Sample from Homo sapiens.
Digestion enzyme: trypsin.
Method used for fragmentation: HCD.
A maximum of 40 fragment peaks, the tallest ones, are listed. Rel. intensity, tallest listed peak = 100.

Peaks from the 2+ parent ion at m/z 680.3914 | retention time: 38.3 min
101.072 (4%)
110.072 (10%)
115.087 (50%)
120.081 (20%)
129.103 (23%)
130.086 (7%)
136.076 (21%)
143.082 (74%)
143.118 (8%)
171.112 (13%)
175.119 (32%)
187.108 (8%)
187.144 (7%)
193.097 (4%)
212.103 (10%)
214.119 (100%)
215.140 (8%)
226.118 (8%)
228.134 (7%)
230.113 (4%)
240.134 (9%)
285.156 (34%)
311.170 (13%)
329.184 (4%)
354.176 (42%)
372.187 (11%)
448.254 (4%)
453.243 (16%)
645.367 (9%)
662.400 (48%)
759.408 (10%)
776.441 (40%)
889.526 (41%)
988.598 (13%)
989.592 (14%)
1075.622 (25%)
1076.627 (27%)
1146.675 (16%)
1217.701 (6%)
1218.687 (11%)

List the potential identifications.
(carb)-VAASVLNPYVKR
ID confidence: 99%

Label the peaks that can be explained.
y1: 175.12
y5: 662.40
y6: 776.44
y7: 889.53
y8: 988.60
y9: 1075.62
y11: 1217.70
b1: 143.08
b2: 214.12
b3: 285.16
b4: 372.19
y5-NH3: 645.37
y6-NH3: 759.41
b4-H2O: 354.18
b5-H2O: 453.24
a1: 115.09
internal SV: 187.11
internal NP: 212.10
internal LN: 228.13
internal AAS: 230.11
internal AASV: 329.18
Y immonium: 136.08
y8 isotope: 989.59
y9 isotope: 1076.63